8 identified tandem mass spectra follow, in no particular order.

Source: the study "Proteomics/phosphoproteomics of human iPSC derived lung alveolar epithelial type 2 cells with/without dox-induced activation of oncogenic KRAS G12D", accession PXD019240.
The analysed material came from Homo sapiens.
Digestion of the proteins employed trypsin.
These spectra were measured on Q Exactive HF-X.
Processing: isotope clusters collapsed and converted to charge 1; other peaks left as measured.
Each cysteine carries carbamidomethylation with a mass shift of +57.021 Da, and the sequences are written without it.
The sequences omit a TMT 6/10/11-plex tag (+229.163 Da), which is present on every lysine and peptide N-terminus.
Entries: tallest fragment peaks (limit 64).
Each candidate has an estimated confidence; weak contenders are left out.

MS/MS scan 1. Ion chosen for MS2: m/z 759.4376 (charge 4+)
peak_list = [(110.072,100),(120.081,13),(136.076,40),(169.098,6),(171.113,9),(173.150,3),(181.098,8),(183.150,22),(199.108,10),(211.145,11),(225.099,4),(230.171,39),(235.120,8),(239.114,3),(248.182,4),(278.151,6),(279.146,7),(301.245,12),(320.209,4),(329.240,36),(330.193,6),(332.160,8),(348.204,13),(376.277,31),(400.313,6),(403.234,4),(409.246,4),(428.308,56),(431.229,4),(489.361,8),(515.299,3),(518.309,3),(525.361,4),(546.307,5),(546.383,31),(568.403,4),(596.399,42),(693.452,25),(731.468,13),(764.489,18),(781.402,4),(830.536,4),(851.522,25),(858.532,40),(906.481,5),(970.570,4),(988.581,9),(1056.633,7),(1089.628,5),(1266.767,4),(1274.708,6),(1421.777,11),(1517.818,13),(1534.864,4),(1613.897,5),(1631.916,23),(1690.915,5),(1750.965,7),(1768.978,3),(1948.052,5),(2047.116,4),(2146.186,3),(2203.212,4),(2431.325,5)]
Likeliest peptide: VVPAYVPTPIHPIFGGATHSAFGLK
Estimated confidence: near certain
PTMs: only the fixed ones
Calculated mass: 3033.7210 Da
Intensity explained: 88%
Precursor neutral mass: 3033.721 Da
Order taken from the database: Y5-V6, P7-T8, P9-I10, G15-A17
Labelled peaks:
m/z 110.072: Imm-H
m/z 120.081: Imm-F
m/z 136.076: Imm-Y
m/z 169.098: internal-PA
m/z 171.113: internal-GL
m/z 181.098: internal-PT-H2O
m/z 183.150: internal-PI-CO
m/z 199.108: internal-PT
m/z 211.145: internal-PI
m/z 225.099: internal-HS
m/z 230.171: tag ion
m/z 235.120: internal-HP
m/z 239.114: internal-TH
m/z 301.245: a1
m/z 329.240: b1
m/z 332.160: internal-PAY
m/z 348.204: internal-PIH
m/z 376.277: y1
m/z 400.313: a2
m/z 409.246: internal-PTPI
m/z 428.308: b2
m/z 431.229: internal-VPAY
m/z 489.361: y2
m/z 525.361: b3
m/z 546.307: internal-PTPIH
m/z 546.383: y3
m/z 568.403: a4
m/z 596.399: b4
m/z 693.452: y4
m/z 764.489: y5
m/z 830.536: a6
m/z 851.522: y6
m/z 858.532: b6
m/z 970.570: y7-H2O
m/z 988.581: y7
m/z 1056.633: b8
m/z 1089.628: y8
m/z 1266.767: b10
m/z 1274.708: y11
m/z 1421.777: y12
m/z 1534.864: y13
m/z 1613.897: y14-H2O
m/z 1631.916: y14
m/z 1750.965: y15-H2O
m/z 1768.978: y15

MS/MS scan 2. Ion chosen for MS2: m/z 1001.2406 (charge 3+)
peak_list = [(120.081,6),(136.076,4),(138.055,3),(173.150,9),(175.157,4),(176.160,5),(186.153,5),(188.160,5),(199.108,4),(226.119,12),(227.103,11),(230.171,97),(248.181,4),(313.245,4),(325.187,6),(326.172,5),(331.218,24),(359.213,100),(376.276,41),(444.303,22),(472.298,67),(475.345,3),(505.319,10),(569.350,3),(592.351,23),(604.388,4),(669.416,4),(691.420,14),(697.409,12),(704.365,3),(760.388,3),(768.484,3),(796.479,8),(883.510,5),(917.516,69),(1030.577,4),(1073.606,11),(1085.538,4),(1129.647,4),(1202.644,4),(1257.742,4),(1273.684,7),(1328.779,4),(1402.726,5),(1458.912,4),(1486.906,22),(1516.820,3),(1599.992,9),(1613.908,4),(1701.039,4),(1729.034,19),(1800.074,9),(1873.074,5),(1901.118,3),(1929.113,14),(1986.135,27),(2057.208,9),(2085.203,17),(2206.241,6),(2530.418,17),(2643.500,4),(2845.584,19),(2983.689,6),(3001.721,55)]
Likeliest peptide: ELPQVSFVKLEAEGVPEVSEK
Estimated confidence: near certain
PTMs: only the fixed ones
Calculated mass: 3000.6992 Da
Intensity explained: 89%
Precursor neutral mass: 3000.700 Da
Order taken from the database: P16-E17
Labelled peaks:
m/z 120.081: Imm-F
m/z 199.108: internal-PE-CO
m/z 226.119: internal-PQ
m/z 227.103: internal-PE
m/z 230.171: tag ion
m/z 325.187: internal-PQV
m/z 326.172: internal-VPE
m/z 331.218: a1
m/z 359.213: b1
m/z 376.276: y1
m/z 444.303: a2
m/z 472.298: b2
m/z 505.319: y2
m/z 569.350: b3
m/z 592.351: y3
m/z 669.416: a4
m/z 691.420: y4
m/z 697.409: b4
m/z 768.484: a5
m/z 796.479: b5
m/z 883.510: b6
m/z 917.516: y6
m/z 1030.577: b7
m/z 1073.606: y8
m/z 1129.647: b8
m/z 1202.644: y9
m/z 1273.684: y10
m/z 1402.726: y11
m/z 1458.912: a9
m/z 1486.906: b9
m/z 1599.992: b10
m/z 1701.039: a11
m/z 1729.034: b11
m/z 1800.074: b12
m/z 1873.074: y13
m/z 1901.118: a13
m/z 1929.113: b13
m/z 1986.135: b14
m/z 2057.208: a15
m/z 2085.203: b15
m/z 2206.241: y16
m/z 2530.418: y19
m/z 2643.500: y20
m/z 3001.721: prec

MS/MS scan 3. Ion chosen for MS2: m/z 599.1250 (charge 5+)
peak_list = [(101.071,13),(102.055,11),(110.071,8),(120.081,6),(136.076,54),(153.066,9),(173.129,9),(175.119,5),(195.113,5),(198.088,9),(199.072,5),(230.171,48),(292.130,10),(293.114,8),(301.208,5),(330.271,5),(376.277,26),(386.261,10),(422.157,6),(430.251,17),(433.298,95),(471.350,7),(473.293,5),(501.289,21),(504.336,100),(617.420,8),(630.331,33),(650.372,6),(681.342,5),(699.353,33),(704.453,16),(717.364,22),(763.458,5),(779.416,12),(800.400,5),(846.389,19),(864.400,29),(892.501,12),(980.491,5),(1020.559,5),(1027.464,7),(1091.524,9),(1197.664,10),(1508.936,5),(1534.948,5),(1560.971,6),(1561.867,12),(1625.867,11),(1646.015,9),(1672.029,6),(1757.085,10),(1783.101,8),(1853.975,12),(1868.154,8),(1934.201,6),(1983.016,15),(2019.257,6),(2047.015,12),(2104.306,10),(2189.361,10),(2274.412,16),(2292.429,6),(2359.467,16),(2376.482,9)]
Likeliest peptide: AEAESM(+15.99)YQIKYEELQSLAGK
Estimated confidence: near certain
PTMs: oxidation on M6
Calculated mass: 2990.5879 Da
Intensity explained: 74%
Precursor neutral mass: 2990.589 Da
Order taken from the database: Q8-K10, Y11-E13, L14-Q15
Labelled peaks:
m/z 101.071: Imm-Q
m/z 102.055: Imm-E
m/z 136.076: Imm-Y
m/z 230.171: tag ion
m/z 292.130: internal-YQ
m/z 293.114: internal-YE
m/z 301.208: b1
m/z 376.277: y1
m/z 422.157: internal-YEE
m/z 430.251: b2
m/z 433.298: y2
m/z 471.350: internal-IK
m/z 501.289: b3
m/z 504.336: y3
m/z 617.420: y4
m/z 630.331: b4
m/z 650.372: internal-KYE
m/z 699.353: b5-H2O
m/z 704.453: y5
m/z 717.364: b5
m/z 763.458: internal-IKYE
m/z 779.416: internal-KYEE
m/z 800.400: b6-CH4SO
m/z 846.389: b6-H2O
m/z 864.400: b6
m/z 1027.464: b7
m/z 1091.524: b8-CH4SO
m/z 1561.867: b10-CH4SO
m/z 1625.867: b10
m/z 1853.975: b12-CH4SO
m/z 1983.016: b13-CH4SO
m/z 2047.015: b13

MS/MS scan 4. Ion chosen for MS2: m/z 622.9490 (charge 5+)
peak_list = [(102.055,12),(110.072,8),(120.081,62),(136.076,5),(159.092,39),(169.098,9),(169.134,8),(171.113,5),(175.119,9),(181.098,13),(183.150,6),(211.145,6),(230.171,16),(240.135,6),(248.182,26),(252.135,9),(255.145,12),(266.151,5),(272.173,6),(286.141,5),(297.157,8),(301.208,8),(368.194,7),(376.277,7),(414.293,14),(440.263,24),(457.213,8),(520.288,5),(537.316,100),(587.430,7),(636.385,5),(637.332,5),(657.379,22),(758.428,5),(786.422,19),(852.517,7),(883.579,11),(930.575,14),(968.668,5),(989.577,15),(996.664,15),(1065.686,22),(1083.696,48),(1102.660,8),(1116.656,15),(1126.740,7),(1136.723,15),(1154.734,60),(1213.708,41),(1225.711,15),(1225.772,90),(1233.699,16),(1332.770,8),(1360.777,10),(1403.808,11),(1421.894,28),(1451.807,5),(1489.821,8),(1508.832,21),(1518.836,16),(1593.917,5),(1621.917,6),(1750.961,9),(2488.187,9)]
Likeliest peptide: NGLLVIRDDPEGLEFPWGPKPFR
Estimated confidence: very likely
PTMs: only the fixed ones
Calculated mass: 3109.7119 Da
Intensity explained: 28%
Precursor neutral mass: 3109.709 Da
Order taken from the database: N1-L3, L4-D9, P10-E11, G18-F22
Labelled peaks:
m/z 102.055: Imm-E
m/z 120.081: Imm-F
m/z 159.092: Imm-W
m/z 175.119: y1
m/z 230.171: tag ion
m/z 520.288: y20^5+
m/z 930.575: y6
m/z 1116.656: y7
m/z 1213.708: y8
m/z 1225.711: b9
m/z 1360.777: y9
m/z 1451.807: b11
m/z 1489.821: y10
m/z 1508.832: b12
m/z 1593.917: a13
m/z 1621.917: b13
m/z 1750.961: b14

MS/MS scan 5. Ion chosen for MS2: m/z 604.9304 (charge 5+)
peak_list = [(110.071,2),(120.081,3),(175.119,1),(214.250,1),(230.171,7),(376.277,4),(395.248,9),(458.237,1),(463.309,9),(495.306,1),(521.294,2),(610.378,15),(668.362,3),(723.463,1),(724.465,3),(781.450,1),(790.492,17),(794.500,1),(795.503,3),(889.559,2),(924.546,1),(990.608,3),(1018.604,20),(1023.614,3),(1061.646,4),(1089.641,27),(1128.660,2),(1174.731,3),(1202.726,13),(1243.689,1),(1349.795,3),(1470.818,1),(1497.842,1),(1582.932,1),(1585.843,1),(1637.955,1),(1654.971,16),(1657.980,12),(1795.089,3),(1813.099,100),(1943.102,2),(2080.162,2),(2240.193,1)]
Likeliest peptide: FGSFLCHKDNLDLKAEGPER
Estimated confidence: very likely
PTMs: only the fixed ones
Calculated mass: 3019.6158 Da
Intensity explained: 10%
Precursor neutral mass: 3019.616 Da
Order taken from the database: F1-S3, N10-L11, L13-E16, G17-E19
Labelled peaks:
m/z 110.071: Imm-H
m/z 120.081: Imm-F
m/z 175.119: y1
m/z 230.171: tag ion
m/z 458.237: y4
m/z 521.294: b3
m/z 668.362: b4
m/z 781.450: b5
m/z 1128.660: y8
m/z 1243.689: y9
m/z 1470.818: y11
m/z 1585.843: y12
m/z 1943.102: y13
m/z 2080.162: y14
m/z 2240.193: y15

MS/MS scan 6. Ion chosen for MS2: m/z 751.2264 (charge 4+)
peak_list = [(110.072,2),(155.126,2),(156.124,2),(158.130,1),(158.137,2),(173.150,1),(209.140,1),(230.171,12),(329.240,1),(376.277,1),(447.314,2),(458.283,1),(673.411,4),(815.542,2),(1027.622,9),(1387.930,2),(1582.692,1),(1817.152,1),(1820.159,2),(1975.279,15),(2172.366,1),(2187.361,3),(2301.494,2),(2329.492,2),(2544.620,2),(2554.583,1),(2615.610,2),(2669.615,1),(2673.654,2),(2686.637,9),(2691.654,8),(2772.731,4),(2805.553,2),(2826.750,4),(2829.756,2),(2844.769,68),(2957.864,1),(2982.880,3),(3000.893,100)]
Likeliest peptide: VEKPDTKEKKPEAK
Estimated confidence: near certain
PTMs: only the fixed ones
Calculated mass: 3000.8764 Da
Intensity explained: 21%
Precursor neutral mass: 3000.876 Da
Order taken from the database: P4-D5, T6-E8, P11-E12
Labelled peaks:
m/z 230.171: tag ion
m/z 329.240: b1
m/z 376.277: y1
m/z 447.314: y2
m/z 458.283: b2
m/z 673.411: y4
m/z 815.542: b3
m/z 1027.622: b5
m/z 1387.930: y6
m/z 1975.279: y9
m/z 2187.361: y11
m/z 2301.494: a10
m/z 2329.492: b10
m/z 2544.620: y12
m/z 2673.654: y13

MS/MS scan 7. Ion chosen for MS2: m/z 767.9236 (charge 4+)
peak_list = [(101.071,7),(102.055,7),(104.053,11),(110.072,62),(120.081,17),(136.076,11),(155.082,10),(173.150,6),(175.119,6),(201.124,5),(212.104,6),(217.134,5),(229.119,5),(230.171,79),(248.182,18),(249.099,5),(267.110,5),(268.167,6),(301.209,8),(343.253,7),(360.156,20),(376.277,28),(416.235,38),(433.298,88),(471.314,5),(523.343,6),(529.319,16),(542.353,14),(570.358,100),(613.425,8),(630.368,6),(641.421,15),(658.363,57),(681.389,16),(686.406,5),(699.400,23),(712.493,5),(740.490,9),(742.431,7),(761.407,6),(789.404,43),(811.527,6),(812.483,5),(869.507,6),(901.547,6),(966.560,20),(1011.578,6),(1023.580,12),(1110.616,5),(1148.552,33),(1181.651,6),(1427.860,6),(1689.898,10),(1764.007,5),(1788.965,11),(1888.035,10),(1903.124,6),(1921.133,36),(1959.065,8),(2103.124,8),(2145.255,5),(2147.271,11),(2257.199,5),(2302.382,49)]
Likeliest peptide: ADIEMPFDPSKVVASGPGLEHGK
Estimated confidence: near certain
PTMs: only the fixed ones
Calculated mass: 3067.6621 Da
Intensity explained: 83%
Precursor neutral mass: 3067.665 Da
Order taken from the database: P6-D8, P9-K11
Labelled peaks:
m/z 102.055: Imm-E
m/z 104.053: Imm-M
m/z 110.072: Imm-H
m/z 120.081: Imm-F
m/z 155.082: internal-GP
m/z 201.124: internal-DI-CO
m/z 212.104: internal-GPG
m/z 229.119: internal-DI
m/z 230.171: tag ion
m/z 249.099: internal-EH-H2O
m/z 267.110: internal-EH
m/z 268.167: internal-PGL
m/z 301.209: b1
m/z 360.156: internal-PFD
m/z 376.277: y1
m/z 416.235: b2
m/z 433.298: y2
m/z 529.319: b3
m/z 542.353: internal-PSK
m/z 570.358: y3
m/z 630.368: a4
m/z 641.421: internal-PSKV
m/z 658.363: b4
m/z 681.389: y4-H2O
m/z 699.400: y4
m/z 740.490: internal-PSKVV
m/z 761.407: a5
m/z 789.404: b5
m/z 811.527: internal-PSKVVA
m/z 812.483: y5
m/z 869.507: y6
m/z 966.560: y7
m/z 1023.580: y8
m/z 1110.616: y9
m/z 1148.552: b8
m/z 1181.651: y10
m/z 1689.898: b11
m/z 1788.965: b12
m/z 1888.035: b13
m/z 1903.124: y15-H2O
m/z 1921.133: y15
m/z 1959.065: b14
m/z 2103.124: b16
m/z 2257.199: b18

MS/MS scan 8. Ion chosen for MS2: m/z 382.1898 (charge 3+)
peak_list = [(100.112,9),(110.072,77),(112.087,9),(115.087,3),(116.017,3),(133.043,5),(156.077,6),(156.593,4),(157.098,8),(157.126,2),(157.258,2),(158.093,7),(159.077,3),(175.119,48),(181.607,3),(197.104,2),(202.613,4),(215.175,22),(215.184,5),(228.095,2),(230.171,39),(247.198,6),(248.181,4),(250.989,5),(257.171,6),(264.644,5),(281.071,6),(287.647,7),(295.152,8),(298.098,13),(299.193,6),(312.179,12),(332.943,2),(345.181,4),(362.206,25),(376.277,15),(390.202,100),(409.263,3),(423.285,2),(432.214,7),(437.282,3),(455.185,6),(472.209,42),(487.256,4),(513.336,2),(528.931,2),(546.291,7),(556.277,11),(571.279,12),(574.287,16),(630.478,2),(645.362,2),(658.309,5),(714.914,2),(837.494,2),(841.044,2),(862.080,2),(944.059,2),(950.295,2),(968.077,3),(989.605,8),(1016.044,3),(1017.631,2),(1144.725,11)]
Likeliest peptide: CPSVCHR
Estimated confidence: near certain
PTMs: only the fixed ones
Calculated mass: 1143.5480 Da
Intensity explained: 69%
Precursor neutral mass: 1143.548 Da
Order taken from the database: none
Labelled peaks:
m/z 110.072: Imm-H
m/z 112.087: Imm-R-NH3
m/z 133.043: Imm-C(cam)
m/z 156.593: y2^2+
m/z 158.093: y1-NH3
m/z 175.119: y1
m/z 228.095: y3-NH3^2+
m/z 230.171: tag ion
m/z 295.152: y2-NH3
m/z 298.098: internal-CH
m/z 312.179: y2
m/z 362.206: a1
m/z 390.202: b1
m/z 455.185: y3-NH3
m/z 472.209: y3
m/z 487.256: b2
m/z 546.291: a3
m/z 556.277: b3-H2O
m/z 571.279: y4
m/z 574.287: b3
m/z 658.309: y5